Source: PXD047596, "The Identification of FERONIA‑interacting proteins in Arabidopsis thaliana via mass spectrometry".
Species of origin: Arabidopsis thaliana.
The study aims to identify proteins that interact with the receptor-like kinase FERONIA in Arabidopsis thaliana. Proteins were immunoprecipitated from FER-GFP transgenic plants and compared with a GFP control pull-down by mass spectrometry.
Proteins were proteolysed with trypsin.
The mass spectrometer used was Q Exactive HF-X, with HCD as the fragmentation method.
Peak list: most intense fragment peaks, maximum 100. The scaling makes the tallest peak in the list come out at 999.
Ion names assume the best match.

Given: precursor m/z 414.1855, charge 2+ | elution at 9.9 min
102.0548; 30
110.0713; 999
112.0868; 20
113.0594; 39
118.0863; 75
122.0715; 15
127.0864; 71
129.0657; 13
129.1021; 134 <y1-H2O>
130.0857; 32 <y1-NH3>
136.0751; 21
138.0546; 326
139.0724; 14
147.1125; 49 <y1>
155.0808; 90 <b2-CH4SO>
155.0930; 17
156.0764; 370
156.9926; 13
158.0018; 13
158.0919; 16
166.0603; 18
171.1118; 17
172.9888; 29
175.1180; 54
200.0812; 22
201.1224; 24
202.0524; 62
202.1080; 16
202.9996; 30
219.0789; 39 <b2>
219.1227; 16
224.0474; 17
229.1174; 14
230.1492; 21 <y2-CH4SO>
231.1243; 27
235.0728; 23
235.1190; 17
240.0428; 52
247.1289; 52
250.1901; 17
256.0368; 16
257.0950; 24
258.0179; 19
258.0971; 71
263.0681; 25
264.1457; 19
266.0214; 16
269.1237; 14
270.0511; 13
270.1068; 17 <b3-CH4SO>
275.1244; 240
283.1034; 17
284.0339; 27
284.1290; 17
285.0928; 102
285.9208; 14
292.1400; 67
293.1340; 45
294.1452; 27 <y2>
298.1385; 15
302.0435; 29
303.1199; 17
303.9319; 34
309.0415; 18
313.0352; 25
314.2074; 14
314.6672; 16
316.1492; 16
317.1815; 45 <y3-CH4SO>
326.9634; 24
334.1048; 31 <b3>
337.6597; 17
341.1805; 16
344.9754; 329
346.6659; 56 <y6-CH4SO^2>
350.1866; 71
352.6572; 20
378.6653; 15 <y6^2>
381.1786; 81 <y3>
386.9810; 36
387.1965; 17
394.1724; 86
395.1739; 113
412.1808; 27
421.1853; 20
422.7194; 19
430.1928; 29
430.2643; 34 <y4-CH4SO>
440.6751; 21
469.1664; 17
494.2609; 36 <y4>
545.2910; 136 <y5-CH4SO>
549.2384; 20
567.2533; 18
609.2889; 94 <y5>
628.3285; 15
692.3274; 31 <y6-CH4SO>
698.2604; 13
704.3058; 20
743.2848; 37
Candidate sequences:
- AM[Oxidation]DLSM[Oxidation]K (confidence 0.90)
Cleavages seen: 6 of 6; Precursor neutral mass: 826.356 Da